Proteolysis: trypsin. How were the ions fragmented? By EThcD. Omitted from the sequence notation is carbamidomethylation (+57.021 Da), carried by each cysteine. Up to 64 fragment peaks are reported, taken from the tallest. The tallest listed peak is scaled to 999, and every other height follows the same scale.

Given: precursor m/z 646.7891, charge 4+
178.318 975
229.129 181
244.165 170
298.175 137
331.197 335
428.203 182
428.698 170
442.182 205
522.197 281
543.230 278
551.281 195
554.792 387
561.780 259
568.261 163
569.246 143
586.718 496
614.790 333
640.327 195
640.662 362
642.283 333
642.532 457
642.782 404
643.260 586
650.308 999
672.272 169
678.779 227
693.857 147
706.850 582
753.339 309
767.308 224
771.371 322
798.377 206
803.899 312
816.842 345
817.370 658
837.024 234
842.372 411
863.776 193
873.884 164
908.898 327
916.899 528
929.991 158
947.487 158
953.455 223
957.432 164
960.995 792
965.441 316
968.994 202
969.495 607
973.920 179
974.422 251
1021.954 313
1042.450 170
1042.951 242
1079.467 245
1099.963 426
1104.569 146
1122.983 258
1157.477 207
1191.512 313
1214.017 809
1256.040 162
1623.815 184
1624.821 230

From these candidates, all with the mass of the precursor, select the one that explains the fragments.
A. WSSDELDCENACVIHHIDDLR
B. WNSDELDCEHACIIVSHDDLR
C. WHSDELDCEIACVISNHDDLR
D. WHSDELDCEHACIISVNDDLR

Candidate C, WHSDELDCEIACVISNHDDLR.

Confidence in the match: fairly confident
Marked peaks: y11++ = 650.308, c20++ = 1214.017, b10++ = 643.260, y12++ = 706.850, c15++ = 916.899, b9++ = 586.718, parent-NH3++++ = 642.532, c18++ = 1099.963, parent-NH3++++ M+1 = 642.782, c13++ = 816.842, y10++ = 614.790, parent-H2O++++ = 642.283, y15++ = 908.898, y13++ = 771.371, y16++ = 965.441, z17++ = 1021.954, z20++ = 1191.512, z6 = 753.339, b8++ = 522.197, c4 = 543.230, z19++ = 1122.983, c16++ M+1 = 974.422, z18++ = 1079.467, c17++ M+1 = 1042.951, b11++ = 678.779, c12++ = 767.308, z8 = 953.455, c19++ = 1157.477, b7++ = 442.182, c3 = 428.203, c16++ = 973.920, y7++ = 428.698, c17++ = 1042.450, c5 = 672.272, z16++ = 957.432